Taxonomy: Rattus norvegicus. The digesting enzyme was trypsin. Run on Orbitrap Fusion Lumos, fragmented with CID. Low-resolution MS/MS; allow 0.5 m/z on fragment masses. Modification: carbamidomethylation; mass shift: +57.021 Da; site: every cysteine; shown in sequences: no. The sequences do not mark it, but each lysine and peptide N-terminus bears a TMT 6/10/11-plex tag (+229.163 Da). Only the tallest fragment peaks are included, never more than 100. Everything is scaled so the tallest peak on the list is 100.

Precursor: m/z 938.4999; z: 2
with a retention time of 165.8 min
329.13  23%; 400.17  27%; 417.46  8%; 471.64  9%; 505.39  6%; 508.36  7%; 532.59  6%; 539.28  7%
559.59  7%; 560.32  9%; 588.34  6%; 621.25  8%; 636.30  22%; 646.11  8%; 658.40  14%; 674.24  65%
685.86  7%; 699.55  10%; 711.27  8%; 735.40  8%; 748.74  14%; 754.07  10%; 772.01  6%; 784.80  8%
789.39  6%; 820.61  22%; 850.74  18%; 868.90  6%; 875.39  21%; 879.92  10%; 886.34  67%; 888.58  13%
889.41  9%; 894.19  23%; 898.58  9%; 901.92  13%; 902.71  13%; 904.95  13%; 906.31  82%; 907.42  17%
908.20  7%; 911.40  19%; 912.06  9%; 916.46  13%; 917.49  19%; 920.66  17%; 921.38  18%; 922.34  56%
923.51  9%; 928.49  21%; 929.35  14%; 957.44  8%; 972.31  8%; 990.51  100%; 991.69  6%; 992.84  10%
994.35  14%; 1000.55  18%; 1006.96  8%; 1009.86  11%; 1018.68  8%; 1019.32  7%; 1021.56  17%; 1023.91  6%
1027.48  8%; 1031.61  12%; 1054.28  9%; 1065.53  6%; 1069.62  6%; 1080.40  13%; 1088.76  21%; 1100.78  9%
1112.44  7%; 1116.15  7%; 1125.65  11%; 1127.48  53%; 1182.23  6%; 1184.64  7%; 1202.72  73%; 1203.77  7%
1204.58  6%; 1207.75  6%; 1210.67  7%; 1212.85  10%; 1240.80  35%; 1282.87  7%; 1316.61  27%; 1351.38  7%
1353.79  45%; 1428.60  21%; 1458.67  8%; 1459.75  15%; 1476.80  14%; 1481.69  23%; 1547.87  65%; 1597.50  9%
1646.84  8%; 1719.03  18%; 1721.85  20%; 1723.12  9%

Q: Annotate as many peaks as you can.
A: y5 (636.30), y8 (990.51), y10 (1202.72), y11 (1316.61), y13 (1547.87), b1 (329.13), b2 (400.17), b3 (560.32), b4 (674.24), b6 (886.34), b8 (1127.48), b10 (1353.79), b11 (1481.69), y10-H2O (1184.64), y12-H2O (1458.67), y8 M+1 (991.69), y10 M+1 (1203.77)

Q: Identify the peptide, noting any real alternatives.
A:
* VACNPDLQLLQGYR, near certain, 99%